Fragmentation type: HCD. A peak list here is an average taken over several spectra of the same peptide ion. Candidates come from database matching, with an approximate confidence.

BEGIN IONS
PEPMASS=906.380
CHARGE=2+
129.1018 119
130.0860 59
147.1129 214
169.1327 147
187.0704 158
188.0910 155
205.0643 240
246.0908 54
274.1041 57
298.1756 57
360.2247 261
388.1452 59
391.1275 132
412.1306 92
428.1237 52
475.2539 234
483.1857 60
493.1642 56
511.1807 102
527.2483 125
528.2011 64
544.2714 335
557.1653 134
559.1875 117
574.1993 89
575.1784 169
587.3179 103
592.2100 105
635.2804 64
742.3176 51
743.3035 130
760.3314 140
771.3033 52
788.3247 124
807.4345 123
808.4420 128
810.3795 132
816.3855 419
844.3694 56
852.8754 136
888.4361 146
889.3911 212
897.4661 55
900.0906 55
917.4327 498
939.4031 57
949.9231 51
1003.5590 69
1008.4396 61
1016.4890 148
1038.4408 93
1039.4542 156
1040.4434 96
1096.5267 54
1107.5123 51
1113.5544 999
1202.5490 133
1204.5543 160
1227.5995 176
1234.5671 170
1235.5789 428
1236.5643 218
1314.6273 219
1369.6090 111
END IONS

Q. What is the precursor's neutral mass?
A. Evaluating 2 × (m/z − 1.00728) gives 1810.745 Da.

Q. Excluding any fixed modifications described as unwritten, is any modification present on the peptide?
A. Yes. To be listed: oxidation on G1, oxidation on T12 and carbamidomethylation on C13.

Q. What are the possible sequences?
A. G(ox)MGESNPVTGNT(ox)C(cam)DNVK - near certain

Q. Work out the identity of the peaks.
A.
mz,ion
360.2247,y3+
205.0643,b2+
475.2539,y4+
147.1129,y1+
575.1784,b6-NH3+
760.3314,a8+
1202.5490,y11-H2O+
391.1275,b4+
788.3247,b8+
129.1018,y1-H2O+
592.2100,b6+
574.1993,b6-H2O+
635.2804,y5+
130.0860,y1-NH3+
388.1452,internal-GESN
298.1756,internal-PVT
274.1041,internal-GES
771.3033,b8-NH3+

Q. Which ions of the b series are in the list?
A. b2, b4, b6 and b8.

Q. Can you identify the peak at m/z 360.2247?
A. The peak at m/z 360.2247 comes from y3+, that is, the last 3 residues (NVK), charge 1+.